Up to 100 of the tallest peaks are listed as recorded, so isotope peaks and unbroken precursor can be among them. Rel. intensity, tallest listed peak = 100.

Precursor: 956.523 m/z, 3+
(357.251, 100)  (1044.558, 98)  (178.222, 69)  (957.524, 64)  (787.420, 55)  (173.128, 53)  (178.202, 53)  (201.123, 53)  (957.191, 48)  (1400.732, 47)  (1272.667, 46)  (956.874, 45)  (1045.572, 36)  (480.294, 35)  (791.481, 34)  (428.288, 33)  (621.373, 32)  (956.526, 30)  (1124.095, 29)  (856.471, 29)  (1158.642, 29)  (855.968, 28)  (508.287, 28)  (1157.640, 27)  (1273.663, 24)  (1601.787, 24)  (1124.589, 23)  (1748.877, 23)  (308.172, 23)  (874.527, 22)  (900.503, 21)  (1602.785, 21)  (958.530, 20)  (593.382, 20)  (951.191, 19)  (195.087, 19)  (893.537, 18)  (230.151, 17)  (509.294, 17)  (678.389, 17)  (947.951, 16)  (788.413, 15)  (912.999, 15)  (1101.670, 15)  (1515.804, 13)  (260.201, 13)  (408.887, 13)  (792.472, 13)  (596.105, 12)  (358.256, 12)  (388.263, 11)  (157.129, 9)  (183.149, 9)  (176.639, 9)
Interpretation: TVLGHLGITKVFSNGADLSGITEEAPLK [99%]
Monoisotopic mass: 2866.5440 Da; Cleavages seen: 16 of 27
Annotation: 173.128 -> a2, 195.087 -> int(GH), 201.123 -> b2, 230.151 -> int(TK), 260.201 -> y2, 308.172 -> int(LGH), 357.251 -> y3, 358.256 -> y3 isotope, 428.288 -> y4, 480.294 -> a5, 508.287 -> b5, 509.294 -> b5 isotope, 621.373 -> b6, 678.389 -> b7, 787.420 -> y7, 791.481 -> b8, 855.968 -> b17^2, 856.471 -> b17^2 isotope, 874.527 -> b9-18, 900.503 -> y8, 956.526 -> precursor^3, 1044.558 -> y10, 1101.670 -> b11-18, 1124.095 -> y22^2, 1124.589 -> y22^2 isotope, 1157.640 -> y11, 1158.642 -> y11 isotope, 1272.667 -> y12, 1273.663 -> y12 isotope, 1400.732 -> y14, 1601.787 -> y16, 1602.785 -> y16 isotope, 1748.877 -> y17

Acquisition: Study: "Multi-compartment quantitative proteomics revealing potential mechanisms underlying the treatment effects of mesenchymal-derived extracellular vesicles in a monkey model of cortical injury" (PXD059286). The analysed material came from Macaca mulatta. The sample: material: depleted plasma; health: cortical injury of primary motor cortex; time: 14 days after injury (before second infusion). Digested with trypsin. Precursors were fragmented using HCD; instrument: Orbitrap Fusion Lumos.